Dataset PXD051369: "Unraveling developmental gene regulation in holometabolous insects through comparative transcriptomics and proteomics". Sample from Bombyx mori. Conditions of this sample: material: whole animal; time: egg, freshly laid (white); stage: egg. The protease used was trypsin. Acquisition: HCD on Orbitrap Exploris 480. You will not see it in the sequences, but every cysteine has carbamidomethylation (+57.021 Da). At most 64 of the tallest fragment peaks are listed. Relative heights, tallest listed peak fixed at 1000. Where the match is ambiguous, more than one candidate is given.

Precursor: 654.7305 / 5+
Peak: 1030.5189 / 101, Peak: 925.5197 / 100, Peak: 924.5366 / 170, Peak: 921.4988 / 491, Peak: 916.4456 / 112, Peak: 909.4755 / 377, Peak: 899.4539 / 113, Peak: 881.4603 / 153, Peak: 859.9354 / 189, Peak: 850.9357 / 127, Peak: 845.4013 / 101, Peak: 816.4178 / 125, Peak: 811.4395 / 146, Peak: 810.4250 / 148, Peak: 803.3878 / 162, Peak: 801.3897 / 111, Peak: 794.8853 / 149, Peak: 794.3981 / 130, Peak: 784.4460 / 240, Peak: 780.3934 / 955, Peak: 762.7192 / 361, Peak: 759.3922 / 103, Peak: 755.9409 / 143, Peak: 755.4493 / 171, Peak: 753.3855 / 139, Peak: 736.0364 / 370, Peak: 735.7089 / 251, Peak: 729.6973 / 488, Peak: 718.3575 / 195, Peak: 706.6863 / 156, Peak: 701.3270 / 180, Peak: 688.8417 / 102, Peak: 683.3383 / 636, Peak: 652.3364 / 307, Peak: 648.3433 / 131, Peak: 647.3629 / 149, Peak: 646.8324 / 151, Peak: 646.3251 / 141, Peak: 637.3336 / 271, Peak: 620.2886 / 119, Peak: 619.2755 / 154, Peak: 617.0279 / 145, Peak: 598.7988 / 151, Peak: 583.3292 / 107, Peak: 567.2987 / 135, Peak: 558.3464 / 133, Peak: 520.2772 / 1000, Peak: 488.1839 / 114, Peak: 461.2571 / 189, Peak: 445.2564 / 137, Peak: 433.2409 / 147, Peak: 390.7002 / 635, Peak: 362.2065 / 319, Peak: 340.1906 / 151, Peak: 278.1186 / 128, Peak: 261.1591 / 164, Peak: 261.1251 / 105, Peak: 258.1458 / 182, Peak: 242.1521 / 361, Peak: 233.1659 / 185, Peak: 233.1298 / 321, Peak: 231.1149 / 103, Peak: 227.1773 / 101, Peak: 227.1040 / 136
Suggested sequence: [Acetyl]-FRVEPLHPDQDQTLVHYSVWPYSASQK
How sure: fair, 80%
Lower-ranked matches: none in contention
Peak labels:
227.1040 → int EP
233.1298 → int PY-CO
258.1458 → y2-NH3
261.1251 → int PY
340.1906 → b8+++
362.2065 → y3
390.7002 → y7++
433.2409 → y4
445.2564 → b3
461.2571 → b7++
520.2772 → y5
567.2987 → b9++
652.3364 → b16+++
683.3383 → y6
688.8417 → b11++
706.6863 → b17+++
735.7089 → b18+++
736.0364 → b18+++ isotope
780.3934 → y7
784.4460 → b6
794.3981 → b13-H2O++
794.8853 → b13-NH3++
803.3878 → b13++
850.9357 → b14-H2O++
859.9354 → b14++
899.4539 → y23+++
909.4755 → b15++
921.4988 → b7